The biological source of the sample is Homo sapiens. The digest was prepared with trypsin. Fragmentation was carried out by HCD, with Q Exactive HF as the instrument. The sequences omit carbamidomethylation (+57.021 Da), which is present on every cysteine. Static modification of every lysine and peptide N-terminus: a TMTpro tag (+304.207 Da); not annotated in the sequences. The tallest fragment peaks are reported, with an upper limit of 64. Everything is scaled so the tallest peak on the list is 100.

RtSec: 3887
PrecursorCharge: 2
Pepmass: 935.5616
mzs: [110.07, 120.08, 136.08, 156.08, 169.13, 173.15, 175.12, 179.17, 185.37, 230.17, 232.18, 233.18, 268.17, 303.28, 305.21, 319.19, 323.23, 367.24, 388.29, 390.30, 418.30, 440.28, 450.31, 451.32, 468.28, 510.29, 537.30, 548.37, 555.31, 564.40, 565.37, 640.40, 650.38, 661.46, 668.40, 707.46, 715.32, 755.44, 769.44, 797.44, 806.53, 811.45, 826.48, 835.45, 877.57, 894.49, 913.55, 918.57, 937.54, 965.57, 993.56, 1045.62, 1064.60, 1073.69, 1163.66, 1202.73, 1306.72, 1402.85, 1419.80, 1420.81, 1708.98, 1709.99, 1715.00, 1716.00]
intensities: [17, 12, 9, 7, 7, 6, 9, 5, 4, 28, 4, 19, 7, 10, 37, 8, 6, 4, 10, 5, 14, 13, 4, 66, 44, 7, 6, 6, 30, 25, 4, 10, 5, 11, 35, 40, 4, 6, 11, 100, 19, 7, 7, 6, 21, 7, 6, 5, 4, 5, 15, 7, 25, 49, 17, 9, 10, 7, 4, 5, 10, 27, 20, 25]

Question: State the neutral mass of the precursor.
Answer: A neutral mass of 1869.109 Da follows from (m/z − 1.00728) × 2.

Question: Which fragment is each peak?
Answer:
y1: 451.32
y2: 564.40
y3: 707.46
y4: 806.53
y5: 877.57
y7: 1073.69
y8: 1202.73
y10: 1402.85
b1: 468.28
b2: 555.31
b3: 668.40
b4: 797.44
b5: 894.49
b6: 993.56
b7: 1064.60
b8: 1163.66
b9: 1306.72
b10: 1419.80
b2-H2O: 537.30
b3-H2O: 650.38
a1: 440.28
a3: 640.40
a4: 769.44
a6: 965.57
int PVA: 268.17
int PVAV: 367.24
int PVAVE(me): 510.29
imm. Y: 136.08
tag ion: 305.21
b10 M+1: 1420.81

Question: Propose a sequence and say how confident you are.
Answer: YSLEPVAVE(me)LK
Assignment confidence: high, 90%

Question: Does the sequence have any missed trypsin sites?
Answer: Missed sites: 0.

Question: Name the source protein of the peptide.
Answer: Phosphoglycerate kinase 1 (PGK1, P00558), residues 76 to 86.

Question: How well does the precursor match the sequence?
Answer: That is an error of -1.2 ppm, since the calculated m/z is 935.5627.

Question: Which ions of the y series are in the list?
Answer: y1, y2, y3, y4, y5, y7, y8 and y10.